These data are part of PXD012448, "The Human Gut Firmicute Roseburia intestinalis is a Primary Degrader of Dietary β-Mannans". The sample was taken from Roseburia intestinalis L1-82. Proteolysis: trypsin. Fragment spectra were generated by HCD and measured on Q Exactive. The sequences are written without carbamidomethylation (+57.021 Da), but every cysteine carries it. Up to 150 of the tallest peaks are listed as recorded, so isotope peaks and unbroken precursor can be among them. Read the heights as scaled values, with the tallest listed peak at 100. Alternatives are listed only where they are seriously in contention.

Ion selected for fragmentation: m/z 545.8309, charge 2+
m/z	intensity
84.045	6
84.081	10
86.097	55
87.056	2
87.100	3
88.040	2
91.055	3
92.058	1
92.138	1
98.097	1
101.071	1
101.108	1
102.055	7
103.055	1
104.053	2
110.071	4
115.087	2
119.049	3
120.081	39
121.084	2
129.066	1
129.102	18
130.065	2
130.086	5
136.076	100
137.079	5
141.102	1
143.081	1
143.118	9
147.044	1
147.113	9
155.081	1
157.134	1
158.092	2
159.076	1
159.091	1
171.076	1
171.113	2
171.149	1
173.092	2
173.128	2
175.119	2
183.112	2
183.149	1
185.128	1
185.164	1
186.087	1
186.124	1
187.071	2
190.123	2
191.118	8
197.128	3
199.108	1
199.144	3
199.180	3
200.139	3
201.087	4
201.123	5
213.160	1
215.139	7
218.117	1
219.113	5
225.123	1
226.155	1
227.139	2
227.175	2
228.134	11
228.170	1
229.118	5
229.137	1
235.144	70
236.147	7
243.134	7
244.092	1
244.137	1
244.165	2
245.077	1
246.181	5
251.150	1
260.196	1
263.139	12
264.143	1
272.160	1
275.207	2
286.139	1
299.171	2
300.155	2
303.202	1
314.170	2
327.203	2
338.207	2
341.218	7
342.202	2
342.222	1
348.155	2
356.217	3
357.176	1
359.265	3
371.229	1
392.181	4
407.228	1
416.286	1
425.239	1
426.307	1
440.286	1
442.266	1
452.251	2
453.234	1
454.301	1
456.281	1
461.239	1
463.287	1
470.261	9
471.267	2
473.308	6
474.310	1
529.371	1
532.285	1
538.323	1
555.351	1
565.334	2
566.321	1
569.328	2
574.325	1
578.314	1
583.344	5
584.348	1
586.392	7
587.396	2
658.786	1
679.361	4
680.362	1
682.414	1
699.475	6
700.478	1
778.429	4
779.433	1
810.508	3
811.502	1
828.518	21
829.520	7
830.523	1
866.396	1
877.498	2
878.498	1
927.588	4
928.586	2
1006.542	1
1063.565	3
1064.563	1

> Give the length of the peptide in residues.
Residues: 9.

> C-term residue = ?
K, lysine.

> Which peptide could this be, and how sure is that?
  YVEILNIVK - firm

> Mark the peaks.
84.045 = imm E-H2O | 84.081 = imm K-NH3 | 86.097 = imm L/I | 87.056 = imm N | 87.100 = imm L/I+i | 101.108 = imm K | 102.055 = imm E | 129.102 = y1-H2O | 130.086 = y1-NH3 | 136.076 = imm Y | 137.079 = imm Y+i | 147.113 = y1 | 185.164 = int. IV-CO | 199.180 = int. IL-CO | 200.139 = int. LN-CO | 201.123 = int. VE-CO | 213.160 = int. IV | 215.139 = int. EI-CO | 225.123 = int. EI-H2O | 227.175 = int. IL | 228.134 = int. LN | 228.170 = y2-H2O | 229.118 = int. VE | 229.137 = int. LN+i | 235.144 = a2 | 236.147 = a2+i | 243.134 = int. EI | 244.137 = int. EI+i | 246.181 = y2 | 263.139 = b2 | 264.143 = b2+i | 327.203 = int. NIV | 338.207 = int. EIL-H2O | 341.218 = int. ILN | 342.202 = int. VEI | 342.222 = int. ILN+i | 356.217 = int. EIL | 359.265 = y3 | 392.181 = b3 | 440.286 = int. LNIV | 454.301 = int. ILNI | 456.281 = y4-NH3 | 470.261 = int. EILN | 471.267 = int. EILN+i | 473.308 = y4 | 474.310 = y4+i | 586.392 = y5 | 587.396 = y5+i | 699.475 = y6 | 700.478 = y6+i | 810.508 = y7-H2O | 828.518 = y7 | 829.520 = y7+i | 830.523 = y7+2i | 927.588 = y8 | 928.586 = y8+i

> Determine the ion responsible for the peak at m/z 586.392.
m/z 586.392 is y5: the last 5 residues (LNIVK), charge 1+.

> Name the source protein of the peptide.
Caffeyl-CoA reductase-Etf complex subunit CarE (etfA, C7G573), residues 208 to 216.

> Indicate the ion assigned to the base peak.
m/z 136.076 corresponds to imm Y, i.e. the immonium ion of tyrosine.

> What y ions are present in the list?
y1, y2, y3, y4, y5, y6, y7 and y8.